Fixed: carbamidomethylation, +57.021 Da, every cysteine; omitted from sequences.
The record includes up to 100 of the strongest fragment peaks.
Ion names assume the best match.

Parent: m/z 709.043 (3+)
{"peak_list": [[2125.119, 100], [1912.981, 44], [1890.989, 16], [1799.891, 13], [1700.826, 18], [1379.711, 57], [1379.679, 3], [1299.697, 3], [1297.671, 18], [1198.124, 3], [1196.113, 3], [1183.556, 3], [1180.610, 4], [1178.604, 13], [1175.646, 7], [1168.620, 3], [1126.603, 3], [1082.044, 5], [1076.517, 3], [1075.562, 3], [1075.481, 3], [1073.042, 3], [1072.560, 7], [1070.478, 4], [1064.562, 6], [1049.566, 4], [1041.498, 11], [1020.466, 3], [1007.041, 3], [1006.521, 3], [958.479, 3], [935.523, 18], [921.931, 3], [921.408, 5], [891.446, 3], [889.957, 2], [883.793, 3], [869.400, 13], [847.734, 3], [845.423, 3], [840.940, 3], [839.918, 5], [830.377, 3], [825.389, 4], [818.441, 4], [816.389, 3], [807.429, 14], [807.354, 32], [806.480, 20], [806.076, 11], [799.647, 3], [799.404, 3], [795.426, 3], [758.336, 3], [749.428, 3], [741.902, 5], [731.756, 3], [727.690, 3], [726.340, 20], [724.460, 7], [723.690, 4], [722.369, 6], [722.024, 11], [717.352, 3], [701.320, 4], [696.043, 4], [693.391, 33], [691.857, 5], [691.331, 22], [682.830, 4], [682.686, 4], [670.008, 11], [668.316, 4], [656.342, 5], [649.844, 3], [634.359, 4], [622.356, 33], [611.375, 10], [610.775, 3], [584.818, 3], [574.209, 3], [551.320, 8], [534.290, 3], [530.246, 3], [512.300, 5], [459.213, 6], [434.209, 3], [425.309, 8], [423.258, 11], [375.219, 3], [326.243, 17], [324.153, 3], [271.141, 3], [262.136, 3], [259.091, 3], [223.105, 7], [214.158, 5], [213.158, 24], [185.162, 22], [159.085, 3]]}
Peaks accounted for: none
Plausible peptides: no reliable match
Observed mass: 2124.107 Da

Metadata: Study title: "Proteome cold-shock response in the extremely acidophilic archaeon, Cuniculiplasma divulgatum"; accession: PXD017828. Species of origin: Cuniculiplasma divulgatum. The study asks how the acidophilic archaeon Cuniculiplasma divulgatum responds to a short cold shock. Triplicate exponential cultures grown at 37 °C were split; one half was placed at 0 °C for 3 h while the other half stayed at 37 °C, and intracellular proteomes were compared by label-free quantification. The sample: strain: S5 (JCM 30642T); material: cells; medium: modified DSMZ medium 88. The proteins underwent trypsin digestion.